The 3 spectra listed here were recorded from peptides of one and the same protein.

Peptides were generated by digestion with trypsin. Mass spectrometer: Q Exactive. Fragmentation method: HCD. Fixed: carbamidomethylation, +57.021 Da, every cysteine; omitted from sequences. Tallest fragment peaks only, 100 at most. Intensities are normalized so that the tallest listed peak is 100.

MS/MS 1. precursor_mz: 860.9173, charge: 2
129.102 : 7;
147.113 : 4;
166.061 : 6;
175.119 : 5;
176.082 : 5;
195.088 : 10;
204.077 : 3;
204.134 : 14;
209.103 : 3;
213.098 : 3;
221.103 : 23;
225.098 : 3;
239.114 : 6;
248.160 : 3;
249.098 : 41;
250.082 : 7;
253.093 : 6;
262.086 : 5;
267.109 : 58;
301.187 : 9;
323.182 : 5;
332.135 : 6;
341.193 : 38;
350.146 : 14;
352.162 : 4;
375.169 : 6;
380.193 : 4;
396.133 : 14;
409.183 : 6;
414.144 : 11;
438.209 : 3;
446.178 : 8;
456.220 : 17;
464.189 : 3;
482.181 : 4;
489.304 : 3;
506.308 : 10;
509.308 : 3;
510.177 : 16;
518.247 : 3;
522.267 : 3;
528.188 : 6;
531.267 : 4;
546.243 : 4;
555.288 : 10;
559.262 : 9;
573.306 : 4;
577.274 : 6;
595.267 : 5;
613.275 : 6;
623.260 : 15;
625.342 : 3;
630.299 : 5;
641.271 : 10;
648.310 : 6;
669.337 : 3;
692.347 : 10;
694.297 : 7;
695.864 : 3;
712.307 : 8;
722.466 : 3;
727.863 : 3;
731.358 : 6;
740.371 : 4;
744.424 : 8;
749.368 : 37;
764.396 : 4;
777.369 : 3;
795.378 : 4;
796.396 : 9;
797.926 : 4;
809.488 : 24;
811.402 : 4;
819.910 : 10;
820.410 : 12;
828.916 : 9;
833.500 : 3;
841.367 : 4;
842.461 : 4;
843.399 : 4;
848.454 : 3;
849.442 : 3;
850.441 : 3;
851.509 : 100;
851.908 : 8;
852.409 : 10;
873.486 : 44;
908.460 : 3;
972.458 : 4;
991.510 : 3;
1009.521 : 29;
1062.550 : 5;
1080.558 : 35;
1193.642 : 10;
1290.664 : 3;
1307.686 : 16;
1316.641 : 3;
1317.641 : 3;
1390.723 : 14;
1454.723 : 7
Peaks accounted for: b2 267.109 | b2-H2O 249.098 | y3 341.193 | y7 749.368 | y10 1080.558 | y9 1009.521 | y4 456.220 | y12 1307.686 | b4-H2O 510.177 | b5-H2O 623.260 | y13-CH4SO 1390.723 | y2 204.134 | b3-CH4SO 350.146 | b3-H2O 396.133 | b3 414.144 | precursor-NH3 2+ 852.409 | internal GH 195.088 | y6 692.347 | y5 555.288 | y11 1193.642 | b5 641.271 | y14 2+ 796.396 | precursor-CH4SO 2+ 828.916 | precursor-H2O 2+ 851.908 | b6 712.307 | b6-H2O 694.297 | y13 1454.723 | y1-H2O 129.102 | y7-H2O 731.358 | b4 528.188 | a5 613.275 | a2 239.114 | internal GHVD 409.183 | internal DH 253.093 | b6-CH4SO 648.310 | internal M(+15.99)NL 375.169 | b5-CH4SO 577.274 | y10-H2O 1062.550 | internal M(+15.99)N 262.086 | y3-H2O 323.182 | y1 147.113 | y14-CH4SO 2+ 764.396 | b7-CH4SO 795.378 | internal HVD 352.162 | b8 972.458 | b7-H2O 841.367 | y9-H2O 991.510 | y4-H2O 438.209 | y13-CH4SO 2+ 695.864 | b12-CH4SO iso1 1317.641 | b8-CH4SO 908.460 | b4-CH4SO 464.189 | b12-CH4SO 1316.641 | y13 2+ 727.863 | internal DH-CO 225.098 | y12-NH3 1290.664
Rank 1: EHM(+15.99)NLAFIGHVDHGK
Conf.: high

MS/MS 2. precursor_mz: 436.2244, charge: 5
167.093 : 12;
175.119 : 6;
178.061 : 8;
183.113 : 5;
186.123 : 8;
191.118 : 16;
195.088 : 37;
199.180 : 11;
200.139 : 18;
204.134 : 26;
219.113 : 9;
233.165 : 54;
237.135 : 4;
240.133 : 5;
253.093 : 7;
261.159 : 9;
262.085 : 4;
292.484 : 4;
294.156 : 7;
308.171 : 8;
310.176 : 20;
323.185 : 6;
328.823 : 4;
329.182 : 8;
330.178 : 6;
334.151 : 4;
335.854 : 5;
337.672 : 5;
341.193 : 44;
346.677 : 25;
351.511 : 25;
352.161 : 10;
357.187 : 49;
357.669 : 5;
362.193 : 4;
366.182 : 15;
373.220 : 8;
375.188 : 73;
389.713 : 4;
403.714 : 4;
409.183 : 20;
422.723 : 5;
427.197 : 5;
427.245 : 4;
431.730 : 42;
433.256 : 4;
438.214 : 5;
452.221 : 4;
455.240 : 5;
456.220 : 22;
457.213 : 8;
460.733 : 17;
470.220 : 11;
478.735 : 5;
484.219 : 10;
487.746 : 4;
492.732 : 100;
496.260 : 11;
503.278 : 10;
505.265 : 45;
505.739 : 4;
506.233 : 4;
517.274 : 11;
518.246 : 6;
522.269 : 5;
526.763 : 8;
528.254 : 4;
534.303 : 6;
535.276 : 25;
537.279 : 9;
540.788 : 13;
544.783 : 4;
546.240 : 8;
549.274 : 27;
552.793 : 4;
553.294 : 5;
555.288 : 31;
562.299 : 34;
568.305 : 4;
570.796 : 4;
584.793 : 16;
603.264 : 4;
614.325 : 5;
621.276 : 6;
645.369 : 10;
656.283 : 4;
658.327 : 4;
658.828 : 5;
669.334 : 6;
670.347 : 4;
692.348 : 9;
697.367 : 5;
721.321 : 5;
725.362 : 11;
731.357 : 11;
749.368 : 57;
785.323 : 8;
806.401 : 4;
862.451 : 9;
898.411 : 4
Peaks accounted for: b8 2+ 492.732 | y7 2+ 375.188 | y7 749.368 | internal FI-CO 233.165 | y9 2+ 505.265 | y3 341.193 | y8 2+ 431.730 | internal GH 195.088 | y5 555.288 | b9 2+ 549.274 | y2 204.134 | y6 2+ 346.677 | y4 456.220 | internal GHVD 409.183 | b2 200.139 | b10 2+ 584.793 | internal AF-CO 191.118 | y7-H2O 2+ 366.182 | y10 2+ 540.788 | internal GH-CO 167.093 | y9-H2O 2+ 496.260 | y7-H2O 731.357 | b8-NH3 2+ 484.219 | internal HVD 352.161 | internal AF 219.113 | y8 862.451 | y6 692.348 | internal FI 261.159 | y5-H2O 537.279 | internal IGH 308.171 | y2-H2O 186.123 | b3 329.182 | internal DH 253.093 | internal GHV 294.156 | y3-H2O 323.185 | y6-H2O 2+ 337.672 | b7-NH3 2+ 427.197 | y4-H2O 438.214 | y8-H2O 2+ 422.723 | b2-NH3 183.113 | internal FIGH 455.240 | b11 2+ iso1 658.828 | b8 3+ 328.823 | b11 2+ 658.327 | internal M(+15.99)N 262.085 | internal HV 237.135 | b6 2+ 362.193 | b5-H2O 568.305
Rank 1: AKEKEHM(+15.99)NLAFIGHVDHGK
Conf.: high

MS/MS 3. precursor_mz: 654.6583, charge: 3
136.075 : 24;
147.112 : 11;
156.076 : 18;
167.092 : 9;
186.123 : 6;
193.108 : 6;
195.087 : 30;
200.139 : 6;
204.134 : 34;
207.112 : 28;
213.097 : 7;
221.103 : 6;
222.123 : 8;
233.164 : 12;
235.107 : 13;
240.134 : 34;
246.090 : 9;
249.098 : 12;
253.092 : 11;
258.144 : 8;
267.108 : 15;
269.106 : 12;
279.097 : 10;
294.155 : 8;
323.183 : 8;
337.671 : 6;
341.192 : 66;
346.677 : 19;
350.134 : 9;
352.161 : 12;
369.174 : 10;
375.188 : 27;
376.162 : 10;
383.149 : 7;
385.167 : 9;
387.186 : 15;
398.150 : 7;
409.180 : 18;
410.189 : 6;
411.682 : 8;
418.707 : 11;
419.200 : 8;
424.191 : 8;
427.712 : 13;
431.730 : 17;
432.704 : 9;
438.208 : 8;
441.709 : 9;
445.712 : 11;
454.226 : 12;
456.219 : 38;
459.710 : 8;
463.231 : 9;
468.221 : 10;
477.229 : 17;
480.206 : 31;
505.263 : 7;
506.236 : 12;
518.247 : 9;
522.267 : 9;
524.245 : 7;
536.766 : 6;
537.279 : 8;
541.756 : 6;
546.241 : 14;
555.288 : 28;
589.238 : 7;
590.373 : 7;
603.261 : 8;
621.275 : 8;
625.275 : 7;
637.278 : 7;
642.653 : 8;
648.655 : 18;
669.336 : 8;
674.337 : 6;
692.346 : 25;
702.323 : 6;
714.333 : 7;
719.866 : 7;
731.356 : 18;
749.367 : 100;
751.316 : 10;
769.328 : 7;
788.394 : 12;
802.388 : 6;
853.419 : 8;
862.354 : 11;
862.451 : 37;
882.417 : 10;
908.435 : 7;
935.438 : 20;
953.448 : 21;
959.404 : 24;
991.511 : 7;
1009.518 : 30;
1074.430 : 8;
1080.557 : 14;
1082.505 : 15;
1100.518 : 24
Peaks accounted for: y7 749.367 | y3 341.192 | y4 456.219 | y8 862.451 | y2 204.134 | b2-H2O 240.134 | internal GH 195.087 | y9 1009.518 | y5 555.288 | y7 2+ 375.188 | y6 692.346 | b9 1100.518 | b8 953.448 | b8-H2O 935.438 | y6 2+ 346.677 | internal GHVD 409.180 | precursor-H2O 3+ 648.655 | y7-H2O 731.356 | b8 2+ 477.229 | y8 2+ 431.730 | internal EH 267.108 | b9-H2O 1082.505 | b3 387.186 | y10 1080.557 | internal EH-H2O 249.098 | internal HVD 352.161 | y14 2+ 788.394 | b4-H2O 506.236 | internal HM 269.106 | internal DH 253.092 | y1 147.112 | b8-H2O 2+ 468.221 | b6-H2O 751.316 | b6-H2O 2+ 376.162 | b7 882.417 | b3-H2O 369.174 | b7 2+ 441.709 | b7-H2O 2+ 432.704 | b6 2+ 385.167 | internal GH-CO 167.092 | internal MN 246.090 | y5-H2O 537.279 | y4-H2O 438.208 | y3-H2O 323.183 | b2 258.144 | internal GHV 294.155 | internal EHM 398.150 | b16 2+ 908.435 | internal HMN 383.149 | y9 2+ 505.263 | y9-H2O 991.511 | b4 524.245 | b5-H2O 637.278 | b6 769.328 | y13 2+ 719.866 | b14-H2O 2+ 802.388 | y6-H2O 2+ 337.671 | y2-H2O 186.123 | y6-H2O 674.337 | b9-H2O 2+ 541.756
Rank 1: EKEHMNLAFIGHVDHGK
Conf.: high

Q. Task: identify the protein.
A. Elongation factor 1-alpha (tuf, O27132, Methanothermobacter thermautotrophicus).

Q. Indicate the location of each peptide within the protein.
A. AKEKEHMNLAFIGHVDHGK (2-20), EKEHMNLAFIGHVDHGK (4-20), EHMNLAFIGHVDHGK (6-20).

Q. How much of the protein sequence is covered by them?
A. The peptides cover 19 of the 413 residues, i.e. 5%.